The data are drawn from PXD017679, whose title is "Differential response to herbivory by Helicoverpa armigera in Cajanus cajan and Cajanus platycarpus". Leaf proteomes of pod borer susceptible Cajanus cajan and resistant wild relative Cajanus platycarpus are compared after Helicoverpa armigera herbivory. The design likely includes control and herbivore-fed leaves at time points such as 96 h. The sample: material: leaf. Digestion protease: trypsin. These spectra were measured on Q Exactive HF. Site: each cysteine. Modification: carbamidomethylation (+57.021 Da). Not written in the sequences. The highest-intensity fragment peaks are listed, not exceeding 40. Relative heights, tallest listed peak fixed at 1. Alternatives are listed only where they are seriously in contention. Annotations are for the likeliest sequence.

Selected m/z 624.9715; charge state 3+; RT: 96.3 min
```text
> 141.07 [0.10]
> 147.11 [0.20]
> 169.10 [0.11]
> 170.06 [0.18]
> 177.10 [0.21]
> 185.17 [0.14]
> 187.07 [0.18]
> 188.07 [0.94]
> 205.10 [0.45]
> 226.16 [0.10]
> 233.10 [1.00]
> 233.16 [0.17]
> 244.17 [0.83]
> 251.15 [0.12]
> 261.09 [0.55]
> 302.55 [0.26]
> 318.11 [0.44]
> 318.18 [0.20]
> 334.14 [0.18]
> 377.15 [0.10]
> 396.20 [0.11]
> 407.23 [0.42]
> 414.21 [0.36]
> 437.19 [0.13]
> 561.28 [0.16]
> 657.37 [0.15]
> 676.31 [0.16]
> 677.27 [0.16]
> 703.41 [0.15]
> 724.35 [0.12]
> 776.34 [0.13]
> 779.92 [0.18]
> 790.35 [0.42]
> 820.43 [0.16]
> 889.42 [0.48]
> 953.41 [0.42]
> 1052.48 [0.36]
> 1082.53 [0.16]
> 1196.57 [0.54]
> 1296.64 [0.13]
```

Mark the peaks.
147.11 [y(1)+ +K], 244.17 [y(2)+ +P], 407.23 [y(3)+ +Y], 657.37 [y(5)+ +HL], 820.43 [y(6)+ +Y], 1082.53 [y(8)+ +DF], 1196.57 [y(9)+ +N], 261.09 [b(2)+ +ME], 318.11 [b(3)+ +G], 226.16 [y(2)-H2O+], 233.10 [a(2)+], 318.18 [internal GFI], 334.14 [internal EGF], 377.15 [internal NDF], 414.21 [internal YHL], 561.28 [internal FYHL]

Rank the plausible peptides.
{"MEGFIVNDFYHLYPK": "almost certain, 99%"}